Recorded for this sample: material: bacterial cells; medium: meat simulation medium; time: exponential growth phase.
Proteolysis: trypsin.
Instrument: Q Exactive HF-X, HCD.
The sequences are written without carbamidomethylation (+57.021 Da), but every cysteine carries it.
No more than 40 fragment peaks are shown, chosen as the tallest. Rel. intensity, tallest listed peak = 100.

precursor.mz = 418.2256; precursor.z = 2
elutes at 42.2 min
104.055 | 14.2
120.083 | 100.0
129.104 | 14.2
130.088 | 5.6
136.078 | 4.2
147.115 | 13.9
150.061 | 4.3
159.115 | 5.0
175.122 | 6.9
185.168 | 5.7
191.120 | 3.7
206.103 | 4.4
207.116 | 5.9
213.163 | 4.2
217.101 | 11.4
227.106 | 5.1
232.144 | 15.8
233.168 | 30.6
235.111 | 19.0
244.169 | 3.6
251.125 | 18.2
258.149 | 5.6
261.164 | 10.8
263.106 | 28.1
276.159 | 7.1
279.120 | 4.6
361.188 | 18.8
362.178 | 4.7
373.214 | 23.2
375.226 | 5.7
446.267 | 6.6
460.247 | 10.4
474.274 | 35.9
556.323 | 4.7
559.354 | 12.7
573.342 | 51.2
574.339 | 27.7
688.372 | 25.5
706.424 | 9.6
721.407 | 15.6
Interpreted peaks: 175.122 [y1], 232.144 [y2], 361.188 [y3], 474.274 [y4], 573.342 [y5], 688.372 [y6], 263.106 [b2], 362.178 [b3], 556.323 [y5-NH3], 235.111 [a2], 185.168 [VL-CO internal], 213.163 [VL internal], 120.083 [imm F]
Peptide: FDVLEGR, 0.99
Modified residues: none
Elemental formula: C37H58N10O12
Calculated mass: 834.4236 Da
Precursor mass error: +15.6 ppm
Matched intensity: 53%
Residues the ladder does not order: none